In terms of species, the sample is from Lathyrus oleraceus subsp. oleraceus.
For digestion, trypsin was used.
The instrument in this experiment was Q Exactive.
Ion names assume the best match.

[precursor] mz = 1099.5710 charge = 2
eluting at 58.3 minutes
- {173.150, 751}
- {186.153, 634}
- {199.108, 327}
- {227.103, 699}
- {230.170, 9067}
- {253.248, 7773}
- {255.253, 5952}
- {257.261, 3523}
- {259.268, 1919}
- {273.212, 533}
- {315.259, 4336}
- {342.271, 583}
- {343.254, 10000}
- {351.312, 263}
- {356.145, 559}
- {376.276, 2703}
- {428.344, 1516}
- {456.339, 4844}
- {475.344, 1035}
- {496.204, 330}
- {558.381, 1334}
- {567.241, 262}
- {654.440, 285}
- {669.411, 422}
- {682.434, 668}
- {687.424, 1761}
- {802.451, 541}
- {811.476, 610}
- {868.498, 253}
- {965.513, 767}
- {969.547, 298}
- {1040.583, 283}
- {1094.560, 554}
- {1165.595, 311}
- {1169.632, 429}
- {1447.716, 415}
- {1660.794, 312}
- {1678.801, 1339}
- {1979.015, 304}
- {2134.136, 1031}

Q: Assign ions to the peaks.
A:
m/z 376.276: y1
m/z 475.344: y2
m/z 343.254: b1
m/z 456.339: b2
m/z 682.434: b4
m/z 811.476: b5
m/z 868.498: b6
m/z 969.547: b7
m/z 1040.583: b8
m/z 1169.632: b9
m/z 1447.716: b11
m/z 558.381: y3-CH4SO
m/z 687.424: y4-CH4SO
m/z 802.451: y5-CH4SO
m/z 965.513: y6-CH4SO
m/z 1094.560: y7-CH4SO
m/z 1165.595: y8-CH4SO
m/z 1678.801: y13-CH4SO
m/z 315.259: a1
m/z 428.344: a2
m/z 654.440: a4
m/z 356.145: int(PEE)
m/z 230.170: cleaved tag

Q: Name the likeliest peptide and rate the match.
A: [TMT6plex]-LLPEEGTAEYDEM[Oxidation]VK[TMT6plex] - confident

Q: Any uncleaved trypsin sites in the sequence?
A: No, none.

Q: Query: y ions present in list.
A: y1 and y2.

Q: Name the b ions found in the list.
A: b1, b2, b4, b5, b6, b7, b8, b9 and b11.

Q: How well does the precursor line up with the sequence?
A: Error +2.0 ppm vs. calculated m/z 1099.5688.